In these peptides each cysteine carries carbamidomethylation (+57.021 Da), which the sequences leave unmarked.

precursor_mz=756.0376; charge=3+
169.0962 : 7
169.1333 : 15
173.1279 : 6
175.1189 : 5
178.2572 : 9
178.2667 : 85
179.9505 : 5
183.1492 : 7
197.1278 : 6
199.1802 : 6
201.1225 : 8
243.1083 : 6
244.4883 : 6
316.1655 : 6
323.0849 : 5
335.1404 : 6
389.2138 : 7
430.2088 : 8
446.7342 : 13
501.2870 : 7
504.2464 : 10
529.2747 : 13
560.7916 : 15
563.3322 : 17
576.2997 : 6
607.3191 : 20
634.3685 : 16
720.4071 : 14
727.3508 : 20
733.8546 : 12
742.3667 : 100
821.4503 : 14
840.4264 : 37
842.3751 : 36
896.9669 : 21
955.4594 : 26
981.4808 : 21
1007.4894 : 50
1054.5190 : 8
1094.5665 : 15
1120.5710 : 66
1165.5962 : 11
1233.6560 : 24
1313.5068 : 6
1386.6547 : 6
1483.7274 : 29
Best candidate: EATSVLEENQALCTITSFPR (90%)
Chemical formula: C96H156N26O35S
Monoisotopic mass: 2265.0947 Da
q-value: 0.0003
Source protein: Glutamate--cysteine ligase (GCLC, A0A8I5NEU0)
Location: 130-149
Order not fixed by the main ion series: E1-Q10, T16-P19
Ions assigned:
169.0962 : 7 <unknown>
169.1333 : 15 <unknown>
173.1279 : 6 <unknown>
175.1189 : 5 <y1>
178.2572 : 9 <unknown>
178.2667 : 85 <unknown>
179.9505 : 5 <unknown>
183.1492 : 7 <unknown>
197.1278 : 6 <unknown>
199.1802 : 6 <unknown>
201.1225 : 8 <unknown>
243.1083 : 6 <unknown>
244.4883 : 6 <unknown>
316.1655 : 6 <unknown>
323.0849 : 5 <unknown>
335.1404 : 6 <unknown>
389.2138 : 7 <unknown>
430.2088 : 8 <unknown>
446.7342 : 13 <unknown>
501.2870 : 7 <unknown>
504.2464 : 10 <unknown>
529.2747 : 13 <unknown>
560.7916 : 15 <unknown>
563.3322 : 17 <unknown>
576.2997 : 6 <unknown>
607.3191 : 20 <y5>
634.3685 : 16 <unknown>
720.4071 : 14 <y6>
727.3508 : 20 <unknown>
733.8546 : 12 <unknown>
742.3667 : 100 <unknown>
821.4503 : 14 <y7>
840.4264 : 37 <unknown>
842.3751 : 36 <unknown>
896.9669 : 21 <unknown>
955.4594 : 26 <unknown>
981.4808 : 21 <y8>
1007.4894 : 50 <unknown>
1054.5190 : 8 <unknown>
1094.5665 : 15 <y9>
1120.5710 : 66 <unknown>
1165.5962 : 11 <y10>
1233.6560 : 24 <unknown>
1313.5068 : 6 <unknown>
1386.6547 : 6 <unknown>
1483.7274 : 29 <unknown>

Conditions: Putamen and entorhinal cortex patches lysed in RIPA; 5 µg protein short SDS-PAGE, in-gel trypsin digestion, peptide extraction; label-free LC-MS/MS on Orbitrap Fusion Lumos. Experimental condition: organism: Papio (baboon). The proteins had been digested by trypsin. MS instrument: Orbitrap Fusion Lumos | fragmentation: HCD.